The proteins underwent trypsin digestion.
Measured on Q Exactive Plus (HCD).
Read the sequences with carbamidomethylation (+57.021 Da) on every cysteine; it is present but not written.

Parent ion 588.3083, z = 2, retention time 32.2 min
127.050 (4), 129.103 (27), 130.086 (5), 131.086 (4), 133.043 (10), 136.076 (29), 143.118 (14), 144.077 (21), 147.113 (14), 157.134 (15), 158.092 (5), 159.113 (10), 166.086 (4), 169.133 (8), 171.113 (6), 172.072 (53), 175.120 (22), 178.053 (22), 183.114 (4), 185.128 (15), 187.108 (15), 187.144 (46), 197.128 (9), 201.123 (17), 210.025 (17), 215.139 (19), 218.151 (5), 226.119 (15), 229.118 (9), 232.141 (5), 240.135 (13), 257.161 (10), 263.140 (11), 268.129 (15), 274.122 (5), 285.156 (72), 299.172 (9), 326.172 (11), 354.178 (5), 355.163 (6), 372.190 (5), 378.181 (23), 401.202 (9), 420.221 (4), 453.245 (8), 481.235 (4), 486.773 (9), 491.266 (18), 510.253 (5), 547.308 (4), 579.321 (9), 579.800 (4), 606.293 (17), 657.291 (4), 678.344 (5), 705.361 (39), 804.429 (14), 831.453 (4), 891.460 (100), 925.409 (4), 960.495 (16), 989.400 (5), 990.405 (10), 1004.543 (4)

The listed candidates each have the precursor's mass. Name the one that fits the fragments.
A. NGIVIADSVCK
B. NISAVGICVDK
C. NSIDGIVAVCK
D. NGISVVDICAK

D, sequence NGISVVDICAK.

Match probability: 0.99
Peak annotations:
147.113,y1
218.151,y2
378.181,y3
491.266,y4
606.293,y5
705.361,y6
804.429,y7
891.460,y8
1004.543,y9
172.072,b2
285.156,b3
372.190,b4
129.103,y1-H2O
130.086,y1-NH3
201.123,y2-NH3
268.129,b3-NH3
354.178,b4-H2O
355.163,b4-NH3
453.245,b5-H2O
144.077,a2
257.161,a3
579.800,p-NH3(2+)
143.118,internal GI-CO
159.113,internal SV-CO
171.113,internal GI
187.108,internal SV
229.118,internal DI
274.122,internal IC
401.202,internal SVVD
133.043,immonium C(cam)